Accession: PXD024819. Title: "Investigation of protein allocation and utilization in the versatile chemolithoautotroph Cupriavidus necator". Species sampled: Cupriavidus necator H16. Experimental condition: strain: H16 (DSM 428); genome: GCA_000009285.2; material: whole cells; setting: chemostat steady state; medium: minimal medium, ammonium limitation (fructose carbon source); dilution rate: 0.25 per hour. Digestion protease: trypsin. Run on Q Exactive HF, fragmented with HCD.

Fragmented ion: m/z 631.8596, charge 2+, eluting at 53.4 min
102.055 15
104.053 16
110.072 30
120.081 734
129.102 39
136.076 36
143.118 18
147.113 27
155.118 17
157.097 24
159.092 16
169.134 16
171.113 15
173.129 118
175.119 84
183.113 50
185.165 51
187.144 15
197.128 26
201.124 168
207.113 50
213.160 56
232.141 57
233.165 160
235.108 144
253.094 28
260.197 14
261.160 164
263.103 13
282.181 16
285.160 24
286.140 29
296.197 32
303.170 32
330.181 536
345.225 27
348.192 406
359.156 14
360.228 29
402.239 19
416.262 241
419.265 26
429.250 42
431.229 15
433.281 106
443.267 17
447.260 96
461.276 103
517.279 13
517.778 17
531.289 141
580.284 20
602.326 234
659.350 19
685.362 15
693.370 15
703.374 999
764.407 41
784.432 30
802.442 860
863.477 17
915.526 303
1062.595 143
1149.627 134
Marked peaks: 120.081 is imm F; 143.118 is int. LG-CO; 171.113 is int. LG; 173.129 is a2; 175.119 is y1; 183.113 is b2-H2O; 185.165 is int. LV-CO; 201.124 is b2; 207.113 is int. SF-CO; 213.160 is int. LV; 232.141 is y2; 233.165 is int. FL-CO; 235.108 is int. SF; 261.160 is int. FL; 330.181 is b3-H2O; 345.225 is y3; 348.192 is b3; 359.156 is int. TADA; 360.228 is int. FLV; 416.262 is y4; 433.281 is a4; 443.267 is b4-H2O; 447.260 is int. SFLV; 461.276 is b4; 531.289 is y5; 602.326 is y6; 685.362 is y7-H2O; 703.374 is y7; 784.432 is y8-H2O; 802.442 is y8; 915.526 is y9; 1062.595 is y10; 1149.627 is y11
Shortlist: {"ISFLVTADALGR": 0.99}
Monoisotopic mass: 1261.7030 Da
Precursor error: +1.3 ppm
Bonds covered: 11 of 11
Protein: Copper resistance protein A, multi-copper oxidase (copA, Q0JZ57)
Residues: 581-592
Neutral mass: 1261.705 Da